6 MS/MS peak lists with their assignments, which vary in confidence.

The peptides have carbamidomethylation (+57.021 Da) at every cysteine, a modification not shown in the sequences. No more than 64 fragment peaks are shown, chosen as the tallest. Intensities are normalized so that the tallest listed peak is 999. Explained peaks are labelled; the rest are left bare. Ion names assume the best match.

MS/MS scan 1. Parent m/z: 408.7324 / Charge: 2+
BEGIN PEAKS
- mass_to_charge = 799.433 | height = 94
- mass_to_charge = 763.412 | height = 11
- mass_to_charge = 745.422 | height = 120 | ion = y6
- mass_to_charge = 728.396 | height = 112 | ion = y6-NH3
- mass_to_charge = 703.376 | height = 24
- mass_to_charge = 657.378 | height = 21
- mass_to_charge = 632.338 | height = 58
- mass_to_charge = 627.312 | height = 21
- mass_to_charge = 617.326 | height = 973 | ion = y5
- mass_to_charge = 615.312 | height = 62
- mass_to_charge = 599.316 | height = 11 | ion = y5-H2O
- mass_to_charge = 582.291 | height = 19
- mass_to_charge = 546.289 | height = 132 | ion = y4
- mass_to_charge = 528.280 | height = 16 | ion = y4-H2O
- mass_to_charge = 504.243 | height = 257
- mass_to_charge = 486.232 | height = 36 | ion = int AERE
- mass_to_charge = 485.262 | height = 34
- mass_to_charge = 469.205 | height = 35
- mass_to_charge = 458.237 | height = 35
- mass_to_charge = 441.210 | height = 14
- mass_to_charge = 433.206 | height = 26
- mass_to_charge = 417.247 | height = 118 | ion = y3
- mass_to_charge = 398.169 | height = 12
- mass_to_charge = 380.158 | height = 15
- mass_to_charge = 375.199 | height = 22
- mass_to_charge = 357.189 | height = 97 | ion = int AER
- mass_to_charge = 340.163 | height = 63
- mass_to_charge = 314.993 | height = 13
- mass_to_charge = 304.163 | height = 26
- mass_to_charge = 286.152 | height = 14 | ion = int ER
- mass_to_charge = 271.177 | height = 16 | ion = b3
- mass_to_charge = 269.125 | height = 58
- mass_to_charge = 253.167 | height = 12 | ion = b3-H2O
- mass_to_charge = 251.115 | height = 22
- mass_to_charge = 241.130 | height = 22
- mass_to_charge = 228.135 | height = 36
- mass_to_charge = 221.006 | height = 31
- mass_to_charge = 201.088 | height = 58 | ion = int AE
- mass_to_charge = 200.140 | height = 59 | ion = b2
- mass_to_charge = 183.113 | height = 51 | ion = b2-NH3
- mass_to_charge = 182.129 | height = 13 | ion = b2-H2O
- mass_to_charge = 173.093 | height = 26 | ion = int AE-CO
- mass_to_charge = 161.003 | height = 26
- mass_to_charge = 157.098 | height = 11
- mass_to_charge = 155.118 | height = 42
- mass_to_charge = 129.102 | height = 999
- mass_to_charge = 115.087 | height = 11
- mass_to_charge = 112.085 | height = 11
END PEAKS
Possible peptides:
  AKAEREL (confidence 0.90)
  AKALEER (confidence 0.05)
The evidence is split between these peptides.
Theoretical neutral mass: 815.4501 Da; Intensity explained: 47%; Bonds covered: 4 of 6; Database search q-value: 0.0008; Protein's organism: Caenorhabditis elegans; Stretches of unproven order: R5-L7

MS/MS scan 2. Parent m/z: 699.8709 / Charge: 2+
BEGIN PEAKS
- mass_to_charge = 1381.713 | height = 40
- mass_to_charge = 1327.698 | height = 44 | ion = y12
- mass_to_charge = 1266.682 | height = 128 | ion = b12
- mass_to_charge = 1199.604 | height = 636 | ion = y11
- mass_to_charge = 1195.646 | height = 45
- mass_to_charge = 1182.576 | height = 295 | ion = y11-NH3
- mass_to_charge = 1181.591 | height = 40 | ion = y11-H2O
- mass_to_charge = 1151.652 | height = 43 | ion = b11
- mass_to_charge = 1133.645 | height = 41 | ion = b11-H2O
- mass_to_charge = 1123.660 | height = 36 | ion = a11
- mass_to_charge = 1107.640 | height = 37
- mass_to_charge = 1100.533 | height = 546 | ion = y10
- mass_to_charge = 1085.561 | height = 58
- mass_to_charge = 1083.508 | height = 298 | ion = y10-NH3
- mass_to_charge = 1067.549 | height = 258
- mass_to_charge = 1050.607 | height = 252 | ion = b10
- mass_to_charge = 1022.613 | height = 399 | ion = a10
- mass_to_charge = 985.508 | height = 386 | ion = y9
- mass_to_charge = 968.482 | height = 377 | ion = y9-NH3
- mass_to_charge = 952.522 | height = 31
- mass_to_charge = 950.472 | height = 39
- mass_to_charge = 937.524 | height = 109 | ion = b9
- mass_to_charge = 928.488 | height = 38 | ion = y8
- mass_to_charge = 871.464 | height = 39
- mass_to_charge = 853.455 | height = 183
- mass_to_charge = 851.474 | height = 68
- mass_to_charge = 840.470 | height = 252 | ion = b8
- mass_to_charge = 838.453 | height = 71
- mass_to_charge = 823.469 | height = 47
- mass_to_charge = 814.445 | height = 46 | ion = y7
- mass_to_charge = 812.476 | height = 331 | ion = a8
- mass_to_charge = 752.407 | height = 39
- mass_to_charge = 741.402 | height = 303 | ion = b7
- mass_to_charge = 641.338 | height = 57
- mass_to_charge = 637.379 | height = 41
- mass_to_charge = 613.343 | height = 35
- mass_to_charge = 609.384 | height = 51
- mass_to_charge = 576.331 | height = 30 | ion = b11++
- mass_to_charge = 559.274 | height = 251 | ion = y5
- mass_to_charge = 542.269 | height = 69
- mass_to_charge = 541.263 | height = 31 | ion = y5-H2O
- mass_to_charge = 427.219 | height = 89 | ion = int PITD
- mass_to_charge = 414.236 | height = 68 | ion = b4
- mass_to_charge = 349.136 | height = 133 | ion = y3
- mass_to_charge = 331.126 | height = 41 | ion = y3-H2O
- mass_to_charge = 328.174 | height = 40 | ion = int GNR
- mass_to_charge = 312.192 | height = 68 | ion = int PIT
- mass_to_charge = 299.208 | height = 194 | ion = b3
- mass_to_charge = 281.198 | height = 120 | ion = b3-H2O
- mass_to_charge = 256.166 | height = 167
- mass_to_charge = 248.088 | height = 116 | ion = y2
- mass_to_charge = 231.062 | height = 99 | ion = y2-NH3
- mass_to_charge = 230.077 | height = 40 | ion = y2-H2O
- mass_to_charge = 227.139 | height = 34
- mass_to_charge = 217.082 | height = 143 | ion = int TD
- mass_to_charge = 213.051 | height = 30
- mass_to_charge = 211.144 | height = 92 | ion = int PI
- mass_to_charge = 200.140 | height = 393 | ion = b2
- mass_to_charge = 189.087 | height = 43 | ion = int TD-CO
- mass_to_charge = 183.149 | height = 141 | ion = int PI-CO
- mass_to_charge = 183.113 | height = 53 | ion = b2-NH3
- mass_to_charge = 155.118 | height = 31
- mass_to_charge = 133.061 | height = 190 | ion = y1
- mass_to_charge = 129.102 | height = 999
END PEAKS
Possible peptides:
  AKVDGNRVPITDN (confidence 0.99)
Theoretical neutral mass: 1397.7263 Da; Intensity explained: 74%; Bonds covered: 12 of 12; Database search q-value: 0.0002; Protein's organism: Caenorhabditis elegans; Specificity: one end was not made by the enzyme; Stretches of unproven order: none

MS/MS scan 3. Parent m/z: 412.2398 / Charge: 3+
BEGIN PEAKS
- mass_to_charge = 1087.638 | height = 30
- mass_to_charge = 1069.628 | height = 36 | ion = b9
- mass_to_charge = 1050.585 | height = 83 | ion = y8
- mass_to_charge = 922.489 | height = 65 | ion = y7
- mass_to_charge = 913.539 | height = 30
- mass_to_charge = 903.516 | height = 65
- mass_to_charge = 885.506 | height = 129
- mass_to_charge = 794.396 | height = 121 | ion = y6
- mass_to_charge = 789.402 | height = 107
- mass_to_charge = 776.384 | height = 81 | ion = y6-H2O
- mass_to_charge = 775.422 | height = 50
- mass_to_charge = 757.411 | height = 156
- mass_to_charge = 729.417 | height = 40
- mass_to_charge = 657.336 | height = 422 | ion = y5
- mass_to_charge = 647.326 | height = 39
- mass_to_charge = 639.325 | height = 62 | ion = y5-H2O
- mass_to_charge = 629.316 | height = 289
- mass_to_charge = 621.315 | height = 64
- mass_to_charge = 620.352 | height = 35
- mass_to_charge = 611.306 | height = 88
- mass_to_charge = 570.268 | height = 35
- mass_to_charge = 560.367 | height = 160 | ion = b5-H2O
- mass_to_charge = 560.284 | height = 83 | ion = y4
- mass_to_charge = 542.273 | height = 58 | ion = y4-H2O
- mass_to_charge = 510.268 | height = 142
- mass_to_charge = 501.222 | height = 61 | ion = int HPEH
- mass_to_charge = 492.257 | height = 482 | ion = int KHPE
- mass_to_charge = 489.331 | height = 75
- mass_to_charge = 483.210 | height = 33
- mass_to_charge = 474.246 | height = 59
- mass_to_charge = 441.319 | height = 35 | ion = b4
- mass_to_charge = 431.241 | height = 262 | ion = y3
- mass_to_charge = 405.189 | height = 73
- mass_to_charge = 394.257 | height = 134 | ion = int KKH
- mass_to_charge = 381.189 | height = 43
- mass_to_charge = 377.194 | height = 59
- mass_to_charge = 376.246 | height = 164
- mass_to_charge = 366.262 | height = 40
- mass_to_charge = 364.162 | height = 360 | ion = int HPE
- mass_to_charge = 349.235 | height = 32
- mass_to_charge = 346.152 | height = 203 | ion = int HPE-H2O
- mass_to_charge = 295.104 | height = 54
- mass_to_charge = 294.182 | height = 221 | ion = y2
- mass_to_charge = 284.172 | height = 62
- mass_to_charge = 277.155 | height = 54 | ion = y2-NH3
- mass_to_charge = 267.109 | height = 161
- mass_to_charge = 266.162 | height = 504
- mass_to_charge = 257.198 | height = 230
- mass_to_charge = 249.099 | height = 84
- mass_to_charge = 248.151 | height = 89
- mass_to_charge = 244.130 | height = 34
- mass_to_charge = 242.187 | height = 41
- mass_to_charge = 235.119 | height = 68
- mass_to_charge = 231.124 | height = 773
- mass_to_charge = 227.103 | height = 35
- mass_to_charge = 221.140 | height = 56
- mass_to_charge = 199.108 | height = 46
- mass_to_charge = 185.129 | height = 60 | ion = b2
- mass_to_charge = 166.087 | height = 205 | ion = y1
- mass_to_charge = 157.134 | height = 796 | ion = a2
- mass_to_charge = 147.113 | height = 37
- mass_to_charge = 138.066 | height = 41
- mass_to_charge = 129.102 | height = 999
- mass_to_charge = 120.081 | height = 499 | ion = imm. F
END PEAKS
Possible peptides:
  AIKKHPEHKF (confidence 0.99)
Theoretical neutral mass: 1233.6982 Da; Intensity explained: 47%; Bonds covered: 8 of 9; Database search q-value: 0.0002; Protein's organism: Caenorhabditis elegans; Specificity: one end was not made by the enzyme; Stretches of unproven order: A1-I2

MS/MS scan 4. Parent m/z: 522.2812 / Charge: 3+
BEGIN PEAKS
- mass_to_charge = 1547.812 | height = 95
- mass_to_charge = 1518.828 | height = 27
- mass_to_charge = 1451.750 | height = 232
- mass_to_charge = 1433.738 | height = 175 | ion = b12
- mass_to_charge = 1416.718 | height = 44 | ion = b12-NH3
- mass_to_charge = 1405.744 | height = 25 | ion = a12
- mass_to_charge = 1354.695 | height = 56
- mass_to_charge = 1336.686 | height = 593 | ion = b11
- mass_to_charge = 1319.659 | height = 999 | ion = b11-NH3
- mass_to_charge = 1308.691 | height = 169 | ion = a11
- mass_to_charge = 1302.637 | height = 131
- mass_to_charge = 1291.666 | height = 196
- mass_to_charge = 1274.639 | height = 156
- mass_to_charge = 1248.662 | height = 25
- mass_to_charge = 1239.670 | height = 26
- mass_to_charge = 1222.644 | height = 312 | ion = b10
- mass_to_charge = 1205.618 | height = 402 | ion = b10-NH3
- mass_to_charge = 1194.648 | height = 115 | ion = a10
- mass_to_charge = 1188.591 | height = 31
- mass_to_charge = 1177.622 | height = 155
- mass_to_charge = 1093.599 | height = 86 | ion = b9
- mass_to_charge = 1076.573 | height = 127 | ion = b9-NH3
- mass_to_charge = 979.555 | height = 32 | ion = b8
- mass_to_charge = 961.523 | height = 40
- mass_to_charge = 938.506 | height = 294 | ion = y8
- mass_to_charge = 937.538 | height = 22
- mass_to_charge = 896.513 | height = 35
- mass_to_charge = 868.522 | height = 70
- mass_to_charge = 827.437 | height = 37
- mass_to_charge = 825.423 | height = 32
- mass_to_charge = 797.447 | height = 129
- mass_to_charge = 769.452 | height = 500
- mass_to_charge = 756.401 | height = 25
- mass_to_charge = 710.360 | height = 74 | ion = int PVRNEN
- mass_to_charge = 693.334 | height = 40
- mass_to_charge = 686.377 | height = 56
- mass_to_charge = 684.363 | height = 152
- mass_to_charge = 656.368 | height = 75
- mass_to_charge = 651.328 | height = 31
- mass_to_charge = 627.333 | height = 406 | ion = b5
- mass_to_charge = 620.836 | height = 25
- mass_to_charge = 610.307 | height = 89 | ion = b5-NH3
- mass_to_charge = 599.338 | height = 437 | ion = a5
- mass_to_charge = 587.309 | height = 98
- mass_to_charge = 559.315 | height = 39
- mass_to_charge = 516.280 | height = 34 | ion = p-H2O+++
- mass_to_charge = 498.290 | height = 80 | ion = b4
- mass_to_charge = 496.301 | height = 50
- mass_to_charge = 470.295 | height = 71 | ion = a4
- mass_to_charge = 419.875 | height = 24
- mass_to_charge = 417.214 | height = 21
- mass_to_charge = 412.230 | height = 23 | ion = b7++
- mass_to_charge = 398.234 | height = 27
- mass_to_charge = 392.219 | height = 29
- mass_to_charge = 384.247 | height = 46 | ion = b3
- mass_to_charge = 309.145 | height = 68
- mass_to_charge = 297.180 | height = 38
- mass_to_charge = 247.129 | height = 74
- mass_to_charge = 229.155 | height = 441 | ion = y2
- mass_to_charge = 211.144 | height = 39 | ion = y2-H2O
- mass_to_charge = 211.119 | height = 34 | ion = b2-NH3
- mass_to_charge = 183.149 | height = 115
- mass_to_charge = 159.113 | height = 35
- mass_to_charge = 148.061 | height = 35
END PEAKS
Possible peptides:
  ARRNEPVRNENPL (confidence 0.99)
Theoretical neutral mass: 1563.8230 Da; Intensity explained: 63%; Bonds covered: 9 of 12; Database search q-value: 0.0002; Protein's organism: Caenorhabditis elegans; Specificity: one end was not made by the enzyme; Stretches of unproven order: A1-R3, P6-V7

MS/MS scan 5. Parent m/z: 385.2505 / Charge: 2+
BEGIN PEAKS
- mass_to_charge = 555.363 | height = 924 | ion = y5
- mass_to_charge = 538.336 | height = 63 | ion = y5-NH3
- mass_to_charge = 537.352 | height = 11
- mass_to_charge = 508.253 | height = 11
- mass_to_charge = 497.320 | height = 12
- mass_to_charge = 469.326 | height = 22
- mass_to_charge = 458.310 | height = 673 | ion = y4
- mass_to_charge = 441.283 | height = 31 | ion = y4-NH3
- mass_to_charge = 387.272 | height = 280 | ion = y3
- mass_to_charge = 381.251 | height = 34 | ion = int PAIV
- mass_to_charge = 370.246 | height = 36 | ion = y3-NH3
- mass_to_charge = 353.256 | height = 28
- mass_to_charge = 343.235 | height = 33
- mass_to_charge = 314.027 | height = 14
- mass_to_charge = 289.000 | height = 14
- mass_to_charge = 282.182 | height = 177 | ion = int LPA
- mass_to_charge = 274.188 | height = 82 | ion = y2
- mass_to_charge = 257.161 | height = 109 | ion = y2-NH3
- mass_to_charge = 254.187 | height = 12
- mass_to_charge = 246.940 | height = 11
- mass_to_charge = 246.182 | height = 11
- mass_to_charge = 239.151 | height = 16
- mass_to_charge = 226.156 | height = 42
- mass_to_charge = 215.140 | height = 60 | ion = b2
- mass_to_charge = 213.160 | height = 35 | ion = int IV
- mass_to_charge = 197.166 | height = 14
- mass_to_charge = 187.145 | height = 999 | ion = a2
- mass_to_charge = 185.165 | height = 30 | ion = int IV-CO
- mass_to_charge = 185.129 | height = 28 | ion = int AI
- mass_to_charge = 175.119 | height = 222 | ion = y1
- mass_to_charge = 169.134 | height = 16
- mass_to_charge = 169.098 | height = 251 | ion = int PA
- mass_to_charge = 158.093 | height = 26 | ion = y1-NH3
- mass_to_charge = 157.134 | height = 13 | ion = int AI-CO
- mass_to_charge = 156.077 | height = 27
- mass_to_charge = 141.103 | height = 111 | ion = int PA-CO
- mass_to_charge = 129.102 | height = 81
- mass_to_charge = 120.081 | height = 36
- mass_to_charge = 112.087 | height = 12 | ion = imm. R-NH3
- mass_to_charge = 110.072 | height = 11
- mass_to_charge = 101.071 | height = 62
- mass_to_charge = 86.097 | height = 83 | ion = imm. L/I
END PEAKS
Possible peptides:
  TLPAIVR (confidence 0.99)
Theoretical neutral mass: 768.4858 Da; Intensity explained: 90%; Bonds covered: 5 of 6; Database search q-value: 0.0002; Protein's organism: Caenorhabditis elegans; Specificity: one end was not made by the enzyme; Stretches of unproven order: T1-L2

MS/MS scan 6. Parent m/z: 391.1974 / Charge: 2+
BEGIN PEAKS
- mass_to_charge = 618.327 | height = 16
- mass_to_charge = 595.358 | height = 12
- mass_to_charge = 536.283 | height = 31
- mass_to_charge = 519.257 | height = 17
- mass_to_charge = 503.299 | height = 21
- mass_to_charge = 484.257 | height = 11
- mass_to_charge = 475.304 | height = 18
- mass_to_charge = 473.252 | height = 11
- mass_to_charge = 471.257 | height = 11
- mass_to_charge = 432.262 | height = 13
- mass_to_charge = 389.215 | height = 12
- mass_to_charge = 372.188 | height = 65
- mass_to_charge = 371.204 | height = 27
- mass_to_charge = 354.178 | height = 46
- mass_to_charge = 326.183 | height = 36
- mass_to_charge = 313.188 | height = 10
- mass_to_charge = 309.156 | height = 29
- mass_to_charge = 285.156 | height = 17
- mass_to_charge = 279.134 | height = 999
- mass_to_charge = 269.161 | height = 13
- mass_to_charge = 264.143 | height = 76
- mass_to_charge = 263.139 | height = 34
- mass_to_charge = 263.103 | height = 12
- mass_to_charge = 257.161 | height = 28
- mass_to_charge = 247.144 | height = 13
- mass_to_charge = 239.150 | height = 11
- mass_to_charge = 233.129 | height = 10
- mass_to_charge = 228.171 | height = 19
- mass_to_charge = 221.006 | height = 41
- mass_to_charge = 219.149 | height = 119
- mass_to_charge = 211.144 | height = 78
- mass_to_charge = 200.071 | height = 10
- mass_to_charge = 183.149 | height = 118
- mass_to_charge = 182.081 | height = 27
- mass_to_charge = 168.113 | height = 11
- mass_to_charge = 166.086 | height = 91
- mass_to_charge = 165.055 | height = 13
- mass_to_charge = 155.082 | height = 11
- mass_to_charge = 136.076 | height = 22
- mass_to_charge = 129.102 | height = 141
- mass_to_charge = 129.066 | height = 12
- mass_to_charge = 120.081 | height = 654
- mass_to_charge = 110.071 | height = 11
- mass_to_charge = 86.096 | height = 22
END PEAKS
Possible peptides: no reliable match

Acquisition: In terms of species, the sample is from Caenorhabditis elegans. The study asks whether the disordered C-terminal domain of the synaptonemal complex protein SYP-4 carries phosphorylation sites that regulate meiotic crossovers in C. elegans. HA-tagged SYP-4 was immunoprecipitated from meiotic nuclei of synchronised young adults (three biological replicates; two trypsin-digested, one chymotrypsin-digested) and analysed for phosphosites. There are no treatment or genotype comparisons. Enzyme: chymotrypsin.